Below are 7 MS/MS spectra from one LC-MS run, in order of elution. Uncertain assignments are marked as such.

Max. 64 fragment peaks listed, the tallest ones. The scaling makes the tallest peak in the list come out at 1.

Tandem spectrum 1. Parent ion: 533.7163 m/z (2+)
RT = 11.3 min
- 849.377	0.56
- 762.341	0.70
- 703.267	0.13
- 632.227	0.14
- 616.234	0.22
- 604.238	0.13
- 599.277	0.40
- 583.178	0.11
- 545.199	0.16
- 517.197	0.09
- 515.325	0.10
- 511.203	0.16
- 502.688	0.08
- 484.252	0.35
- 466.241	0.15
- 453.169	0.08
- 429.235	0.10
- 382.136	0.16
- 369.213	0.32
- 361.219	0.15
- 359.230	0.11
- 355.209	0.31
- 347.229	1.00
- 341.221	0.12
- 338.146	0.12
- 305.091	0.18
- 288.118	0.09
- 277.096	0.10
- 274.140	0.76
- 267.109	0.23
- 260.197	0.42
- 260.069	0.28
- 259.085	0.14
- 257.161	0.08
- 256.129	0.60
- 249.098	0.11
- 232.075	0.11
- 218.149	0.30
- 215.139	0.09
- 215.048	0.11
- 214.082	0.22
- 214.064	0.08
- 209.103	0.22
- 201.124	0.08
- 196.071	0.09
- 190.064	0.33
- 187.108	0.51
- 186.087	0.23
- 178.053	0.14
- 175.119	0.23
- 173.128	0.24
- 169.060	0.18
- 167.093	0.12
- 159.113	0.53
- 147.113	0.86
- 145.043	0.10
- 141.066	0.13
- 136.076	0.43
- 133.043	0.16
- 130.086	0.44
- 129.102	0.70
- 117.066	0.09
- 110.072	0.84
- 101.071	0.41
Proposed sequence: [Carbamidomethyl]-C[Carbamidomethyl]SYDEHAK (good, 90%)
Intensity explained: 44% | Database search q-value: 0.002
Labelled peaks:
- 110.072: imm H
- 129.102: y1-H2O
- 130.086: y1-NH3
- 133.043: imm C(cam)
- 136.076: imm Y
- 147.113: y1
- 190.064: a1
- 201.124: y2-NH3
- 218.149: y2
- 277.096: a2
- 305.091: b2
- 338.146: int. EHA
- 355.209: y3
- 382.136: int. DEH
- 453.169: int. DEHA
- 466.241: y4-H2O
- 484.252: y4
- 545.199: int. YDEH
- 583.178: b4
- 599.277: y5
- 762.341: y6
- 849.377: y7

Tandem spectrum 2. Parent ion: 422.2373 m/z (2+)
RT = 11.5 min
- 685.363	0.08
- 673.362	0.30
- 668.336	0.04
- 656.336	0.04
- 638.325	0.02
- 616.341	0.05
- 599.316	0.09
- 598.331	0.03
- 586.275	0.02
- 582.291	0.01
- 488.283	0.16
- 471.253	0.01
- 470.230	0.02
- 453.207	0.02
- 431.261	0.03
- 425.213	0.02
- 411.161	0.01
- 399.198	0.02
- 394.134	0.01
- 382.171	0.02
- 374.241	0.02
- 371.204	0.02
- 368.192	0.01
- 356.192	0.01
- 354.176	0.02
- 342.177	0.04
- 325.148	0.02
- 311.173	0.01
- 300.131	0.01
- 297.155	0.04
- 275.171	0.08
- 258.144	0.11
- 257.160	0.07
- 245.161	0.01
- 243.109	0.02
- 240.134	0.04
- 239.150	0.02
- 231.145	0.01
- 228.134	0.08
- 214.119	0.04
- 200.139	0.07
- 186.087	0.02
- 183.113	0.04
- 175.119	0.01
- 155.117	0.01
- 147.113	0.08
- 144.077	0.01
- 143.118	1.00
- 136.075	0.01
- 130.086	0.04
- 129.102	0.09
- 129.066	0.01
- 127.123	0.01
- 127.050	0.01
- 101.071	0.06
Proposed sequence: [Carbamidomethyl]-LGQGGVQK (good, 85%)
Intensity explained: 80% | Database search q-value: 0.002
Labelled peaks:
- 101.071: imm Q
- 129.102: y1-H2O
- 130.086: y1-NH3
- 143.118: a1
- 147.113: y1
- 186.087: int. GQ
- 200.139: a2
- 214.119: int. GGV
- 228.134: b2
- 243.109: int. GQG
- 257.160: y2-H2O
- 258.144: y2-NH3
- 275.171: y2
- 300.131: int. GQGG
- 342.177: int. QGGV
- 356.192: b3
- 374.241: y3
- 431.261: y4
- 453.207: b5-NH3
- 471.253: y5-NH3
- 488.283: y5
- 599.316: y6-NH3
- 616.341: y6
- 656.336: y7-NH3
- 673.362: y7

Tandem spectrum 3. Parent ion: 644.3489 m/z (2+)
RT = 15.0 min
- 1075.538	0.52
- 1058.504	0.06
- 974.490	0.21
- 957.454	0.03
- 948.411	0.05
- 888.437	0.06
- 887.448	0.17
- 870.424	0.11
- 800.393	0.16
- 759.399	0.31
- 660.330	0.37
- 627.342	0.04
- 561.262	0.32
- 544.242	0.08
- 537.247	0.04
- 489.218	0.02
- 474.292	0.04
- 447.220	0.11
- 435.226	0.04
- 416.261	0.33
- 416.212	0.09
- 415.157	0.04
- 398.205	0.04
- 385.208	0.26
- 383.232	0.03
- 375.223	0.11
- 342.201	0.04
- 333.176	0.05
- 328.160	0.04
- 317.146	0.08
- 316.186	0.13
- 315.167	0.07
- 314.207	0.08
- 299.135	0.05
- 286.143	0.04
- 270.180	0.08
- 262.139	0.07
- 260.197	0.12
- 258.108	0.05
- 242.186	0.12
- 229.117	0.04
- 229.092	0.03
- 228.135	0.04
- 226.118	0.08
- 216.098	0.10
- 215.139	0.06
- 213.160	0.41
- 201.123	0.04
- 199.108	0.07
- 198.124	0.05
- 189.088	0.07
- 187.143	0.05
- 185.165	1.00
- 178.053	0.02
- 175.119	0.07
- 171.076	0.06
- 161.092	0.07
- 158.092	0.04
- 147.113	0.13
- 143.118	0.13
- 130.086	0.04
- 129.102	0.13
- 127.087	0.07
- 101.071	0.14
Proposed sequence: VITSQVVNNADK (firm, 99%)
Intensity explained: 66% | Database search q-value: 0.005 | Termini: one end was not made by the enzyme
Labelled peaks:
- 101.071: imm Q
- 129.102: y1-H2O
- 130.086: y1-NH3
- 147.113: y1
- 161.092: int. TS-CO
- 171.076: int. TS-H2O
- 185.165: a2
- 187.143: int. IT-CO
- 189.088: int. TS
- 213.160: b2
- 215.139: int. IT
- 216.098: int. SQ
- 228.135: int. QV
- 229.092: int. NN
- 262.139: y2
- 299.135: int. TSQ-H2O
- 314.207: b3
- 315.167: y3-H2O
- 317.146: int. TSQ
- 328.160: int. VNN
- 333.176: y3
- 383.232: b4-H2O
- 415.157: int. NNAD
- 416.212: int. TSQV
- 435.226: y8-H2O++
- 447.220: y4
- 561.262: y5
- 660.330: y6
- 759.399: y7
- 870.424: y8-NH3
- 974.490: y9
- 1058.504: y10-NH3
- 1075.538: y10

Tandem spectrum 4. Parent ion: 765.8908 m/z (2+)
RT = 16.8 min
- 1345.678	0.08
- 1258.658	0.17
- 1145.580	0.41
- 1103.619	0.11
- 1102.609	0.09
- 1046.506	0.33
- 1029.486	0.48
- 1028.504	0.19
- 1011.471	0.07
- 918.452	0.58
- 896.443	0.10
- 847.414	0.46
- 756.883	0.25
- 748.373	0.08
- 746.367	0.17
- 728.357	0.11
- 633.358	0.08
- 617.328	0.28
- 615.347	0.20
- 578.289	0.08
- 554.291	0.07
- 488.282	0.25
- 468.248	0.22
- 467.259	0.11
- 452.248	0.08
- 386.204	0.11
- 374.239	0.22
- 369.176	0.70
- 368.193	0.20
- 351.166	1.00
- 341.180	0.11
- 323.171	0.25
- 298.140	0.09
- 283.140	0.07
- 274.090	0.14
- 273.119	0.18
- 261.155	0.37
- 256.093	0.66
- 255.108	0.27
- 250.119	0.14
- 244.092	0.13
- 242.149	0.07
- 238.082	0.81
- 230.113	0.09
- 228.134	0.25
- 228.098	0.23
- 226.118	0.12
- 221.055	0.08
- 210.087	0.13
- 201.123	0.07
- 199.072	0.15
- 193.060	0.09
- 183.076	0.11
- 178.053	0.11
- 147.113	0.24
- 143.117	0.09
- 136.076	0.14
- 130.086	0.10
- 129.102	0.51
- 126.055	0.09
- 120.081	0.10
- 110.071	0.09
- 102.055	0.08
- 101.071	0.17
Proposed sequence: unidentified

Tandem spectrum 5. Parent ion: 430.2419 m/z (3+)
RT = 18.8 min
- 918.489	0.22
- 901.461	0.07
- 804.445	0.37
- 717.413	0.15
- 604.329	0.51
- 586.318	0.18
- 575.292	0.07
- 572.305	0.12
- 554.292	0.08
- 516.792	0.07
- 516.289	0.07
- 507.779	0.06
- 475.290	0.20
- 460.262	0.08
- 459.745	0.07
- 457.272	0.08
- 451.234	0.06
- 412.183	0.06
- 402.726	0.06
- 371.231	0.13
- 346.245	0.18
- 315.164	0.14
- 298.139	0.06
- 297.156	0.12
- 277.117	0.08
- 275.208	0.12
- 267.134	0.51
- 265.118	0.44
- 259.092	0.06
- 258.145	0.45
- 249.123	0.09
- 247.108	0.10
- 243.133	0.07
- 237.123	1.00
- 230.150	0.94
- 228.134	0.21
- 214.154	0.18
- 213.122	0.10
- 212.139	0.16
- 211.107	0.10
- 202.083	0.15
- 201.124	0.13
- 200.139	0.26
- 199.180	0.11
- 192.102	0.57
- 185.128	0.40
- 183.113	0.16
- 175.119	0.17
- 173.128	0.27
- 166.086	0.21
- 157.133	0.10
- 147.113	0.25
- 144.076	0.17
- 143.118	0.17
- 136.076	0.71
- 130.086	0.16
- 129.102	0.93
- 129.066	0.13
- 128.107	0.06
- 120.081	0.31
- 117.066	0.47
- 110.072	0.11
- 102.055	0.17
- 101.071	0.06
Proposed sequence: [Carbamidomethyl]-SLLNSLEEAKK (fair, 70%)
Labelled peaks:
- 102.055: imm E
- 117.066: a1
- 129.102: y1-H2O
- 130.086: y1-NH3
- 147.113: y1
- 230.150: a2
- 258.145: b2
- 275.208: y2
- 297.156: int. LNS-H2O
- 315.164: int. LNS
- 346.245: y3
- 371.231: b3
- 402.726: y7++
- 451.234: y8-NH3++
- 457.272: y4-H2O
- 459.745: y8++
- 475.290: y4
- 507.779: y9-NH3++
- 516.289: y9++
- 516.792: y9++ isotope
- 554.292: b5-H2O
- 572.305: b5
- 586.318: y5-H2O
- 604.329: y5
- 717.413: y6
- 804.445: y7
- 901.461: y8-NH3
- 918.489: y8

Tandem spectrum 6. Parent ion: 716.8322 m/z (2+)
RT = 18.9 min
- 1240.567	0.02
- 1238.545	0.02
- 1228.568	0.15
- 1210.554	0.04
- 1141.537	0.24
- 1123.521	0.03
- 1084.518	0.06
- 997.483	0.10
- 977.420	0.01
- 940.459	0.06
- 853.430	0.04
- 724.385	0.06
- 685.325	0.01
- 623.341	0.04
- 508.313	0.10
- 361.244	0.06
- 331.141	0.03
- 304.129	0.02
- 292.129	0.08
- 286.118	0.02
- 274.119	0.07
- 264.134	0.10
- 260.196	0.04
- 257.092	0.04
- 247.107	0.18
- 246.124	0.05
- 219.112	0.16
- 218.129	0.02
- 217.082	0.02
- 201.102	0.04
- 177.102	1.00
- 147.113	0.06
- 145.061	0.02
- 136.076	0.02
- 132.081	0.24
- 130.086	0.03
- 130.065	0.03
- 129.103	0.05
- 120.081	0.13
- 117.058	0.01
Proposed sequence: [Carbamidomethyl]-FSGSGSETDFTLK (fair, 70%)
Labelled peaks:
- 120.081: imm F
- 129.103: y1-H2O
- 130.086: y1-NH3
- 145.061: int. SG
- 147.113: y1
- 177.102: a1
- 217.082: int. SE
- 260.196: y2
- 264.134: a2
- 274.119: b2-H2O
- 292.129: b2
- 331.141: b3-H2O
- 361.244: y3
- 508.313: y4
- 623.341: y5
- 724.385: y6
- 853.430: y7
- 940.459: y8
- 997.483: y9
- 1084.518: y10
- 1123.521: y11-H2O
- 1141.537: y11
- 1210.554: y12-H2O
- 1228.568: y12

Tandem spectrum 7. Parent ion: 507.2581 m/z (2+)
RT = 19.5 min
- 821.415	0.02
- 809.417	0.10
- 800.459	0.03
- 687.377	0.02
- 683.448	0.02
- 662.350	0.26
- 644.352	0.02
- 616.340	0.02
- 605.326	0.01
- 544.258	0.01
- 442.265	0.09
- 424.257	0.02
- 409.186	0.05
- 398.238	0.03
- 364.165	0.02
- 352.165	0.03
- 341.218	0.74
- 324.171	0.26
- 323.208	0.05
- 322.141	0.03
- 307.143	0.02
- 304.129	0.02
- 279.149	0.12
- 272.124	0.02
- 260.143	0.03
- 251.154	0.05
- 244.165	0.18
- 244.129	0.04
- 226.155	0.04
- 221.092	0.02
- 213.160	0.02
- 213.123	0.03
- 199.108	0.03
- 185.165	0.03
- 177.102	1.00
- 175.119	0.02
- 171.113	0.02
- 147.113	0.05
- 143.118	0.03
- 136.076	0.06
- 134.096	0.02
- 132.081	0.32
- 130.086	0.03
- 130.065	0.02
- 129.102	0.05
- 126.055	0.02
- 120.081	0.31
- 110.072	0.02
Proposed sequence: [Carbamidomethyl]-FFGYTPPK (good, 90%)
Intensity explained: 78% | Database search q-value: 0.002
Labelled peaks:
- 120.081: imm F
- 129.102: y1-H2O
- 130.086: y1-NH3
- 136.076: imm Y
- 147.113: y1
- 171.113: int. TP-CO
- 177.102: a1
- 199.108: int. TP
- 213.123: y4-NH3++
- 221.092: int. GY
- 226.155: y2-H2O
- 244.165: y2
- 304.129: int. GYT-H2O
- 322.141: int. GYT
- 323.208: y3-H2O
- 324.171: a2
- 341.218: y3
- 352.165: b2
- 409.186: b3
- 424.257: y4-H2O
- 442.265: y4
- 605.326: y5
- 662.350: y6
- 809.417: y7

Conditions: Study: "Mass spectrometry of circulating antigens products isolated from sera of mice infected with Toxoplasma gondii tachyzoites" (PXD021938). Experimental condition: organism: Mus musculus infected with Toxoplasma gondii; material: serum; treatment: infection with T. gondii RH tachyzoites; time: 60 h post-infection; extract: immunoprecipitation with anti-ESA mouse serum, SDS-PAGE. The digesting enzyme was trypsin. The experiment used Q Exactive HF as its mass spectrometer.